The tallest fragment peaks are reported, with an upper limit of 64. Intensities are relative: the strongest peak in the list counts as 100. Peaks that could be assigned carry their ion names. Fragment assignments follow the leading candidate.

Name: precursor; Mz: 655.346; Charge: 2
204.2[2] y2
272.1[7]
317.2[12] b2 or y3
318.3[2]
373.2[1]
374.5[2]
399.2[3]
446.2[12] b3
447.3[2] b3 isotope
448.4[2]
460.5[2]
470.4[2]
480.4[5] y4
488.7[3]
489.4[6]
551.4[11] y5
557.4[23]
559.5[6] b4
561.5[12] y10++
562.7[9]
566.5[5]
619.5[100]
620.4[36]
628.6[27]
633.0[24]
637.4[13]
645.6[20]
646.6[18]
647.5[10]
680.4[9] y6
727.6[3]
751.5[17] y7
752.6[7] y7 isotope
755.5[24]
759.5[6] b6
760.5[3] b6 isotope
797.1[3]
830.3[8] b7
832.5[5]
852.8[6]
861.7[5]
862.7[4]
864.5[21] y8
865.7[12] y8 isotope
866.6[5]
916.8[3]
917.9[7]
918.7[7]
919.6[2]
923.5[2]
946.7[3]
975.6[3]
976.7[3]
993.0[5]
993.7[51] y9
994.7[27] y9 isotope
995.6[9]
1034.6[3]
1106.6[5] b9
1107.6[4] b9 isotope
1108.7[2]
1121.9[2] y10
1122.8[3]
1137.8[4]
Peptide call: [Carbamidomethyl]-MKEIAEAYLGK (0.85); or anything else (0.15)
Chemical formula: C58H96N14O18S | Calculated mass: 1308.6748 Da | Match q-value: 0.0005 | Residues whose order the peaks leave open: Y8-L9, G10-K11

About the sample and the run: Species listed for the study: Homo sapiens and Mus musculus. Sample conditions: method: CID, ion trap MS/MS peak list (MaxQuant). Digested with trypsin. The fragment scans are low resolution (about ±0.5 m/z).